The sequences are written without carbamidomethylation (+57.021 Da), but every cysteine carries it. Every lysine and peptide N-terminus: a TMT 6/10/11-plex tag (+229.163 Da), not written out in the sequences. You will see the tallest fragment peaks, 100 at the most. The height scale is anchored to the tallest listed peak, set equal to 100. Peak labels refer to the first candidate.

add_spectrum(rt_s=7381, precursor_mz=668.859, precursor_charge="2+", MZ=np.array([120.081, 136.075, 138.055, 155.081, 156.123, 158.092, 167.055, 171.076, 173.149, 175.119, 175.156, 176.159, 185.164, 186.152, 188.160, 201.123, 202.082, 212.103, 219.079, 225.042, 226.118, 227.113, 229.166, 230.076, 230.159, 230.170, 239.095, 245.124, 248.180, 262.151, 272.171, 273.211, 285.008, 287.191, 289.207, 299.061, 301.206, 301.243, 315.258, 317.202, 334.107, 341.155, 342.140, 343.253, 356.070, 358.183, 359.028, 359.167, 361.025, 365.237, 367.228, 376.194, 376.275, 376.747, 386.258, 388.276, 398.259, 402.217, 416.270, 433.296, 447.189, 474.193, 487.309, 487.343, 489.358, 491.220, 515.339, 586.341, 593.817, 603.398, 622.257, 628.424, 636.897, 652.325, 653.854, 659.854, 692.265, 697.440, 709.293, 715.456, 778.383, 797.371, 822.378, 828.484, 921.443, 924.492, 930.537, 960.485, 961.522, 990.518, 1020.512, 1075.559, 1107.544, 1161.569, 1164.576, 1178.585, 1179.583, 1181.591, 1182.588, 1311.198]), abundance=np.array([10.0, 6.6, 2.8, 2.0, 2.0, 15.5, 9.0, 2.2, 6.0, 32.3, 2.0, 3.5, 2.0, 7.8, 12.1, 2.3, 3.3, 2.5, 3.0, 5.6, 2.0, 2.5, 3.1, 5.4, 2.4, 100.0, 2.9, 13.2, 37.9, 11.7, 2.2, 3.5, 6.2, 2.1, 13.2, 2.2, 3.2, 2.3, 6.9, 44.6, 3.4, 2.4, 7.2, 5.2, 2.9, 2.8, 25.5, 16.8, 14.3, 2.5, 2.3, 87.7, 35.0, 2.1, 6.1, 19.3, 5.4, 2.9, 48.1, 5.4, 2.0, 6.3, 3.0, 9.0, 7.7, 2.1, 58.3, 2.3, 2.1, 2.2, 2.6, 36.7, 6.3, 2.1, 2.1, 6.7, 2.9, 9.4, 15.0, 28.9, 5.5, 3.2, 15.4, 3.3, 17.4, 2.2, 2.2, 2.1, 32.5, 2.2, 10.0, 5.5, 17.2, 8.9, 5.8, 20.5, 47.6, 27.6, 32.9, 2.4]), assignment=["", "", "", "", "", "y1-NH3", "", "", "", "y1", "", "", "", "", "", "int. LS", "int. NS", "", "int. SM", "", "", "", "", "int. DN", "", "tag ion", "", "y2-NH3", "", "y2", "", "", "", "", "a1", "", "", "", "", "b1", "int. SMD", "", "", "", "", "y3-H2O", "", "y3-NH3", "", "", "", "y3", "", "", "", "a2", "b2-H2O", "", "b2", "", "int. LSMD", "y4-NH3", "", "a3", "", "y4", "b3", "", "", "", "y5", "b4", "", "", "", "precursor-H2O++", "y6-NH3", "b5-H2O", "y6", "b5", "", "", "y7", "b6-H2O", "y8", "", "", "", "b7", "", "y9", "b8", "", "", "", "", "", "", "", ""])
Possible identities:
1. SVVLSMDNSR - high, 99%
Mods: only the fixed ones | Elemental formula: C52[13C]4H98N15[15N]O19S | Calculated mass: 1335.7019 Da | Intensity explained: 59% | Precursor neutral mass: 1335.703 Da | Order not fixed by the main ion series: none

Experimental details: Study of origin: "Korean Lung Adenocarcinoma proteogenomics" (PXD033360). Sample organism: Homo sapiens. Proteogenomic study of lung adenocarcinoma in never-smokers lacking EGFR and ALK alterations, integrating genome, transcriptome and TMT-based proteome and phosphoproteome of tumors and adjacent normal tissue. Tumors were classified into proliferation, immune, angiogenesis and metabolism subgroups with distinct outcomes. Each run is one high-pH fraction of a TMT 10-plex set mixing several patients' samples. Experimental condition: material: lung tissue; clinical group: never-smoker lung adenocarcinoma without EGFR or ALK alteration; extract: tryptic peptides, high-pH reversed-phase fraction, global proteome; fraction: 1. The proteins underwent trypsin digestion. Mass spectrometer: Q Exactive. Fragmentation method: HCD.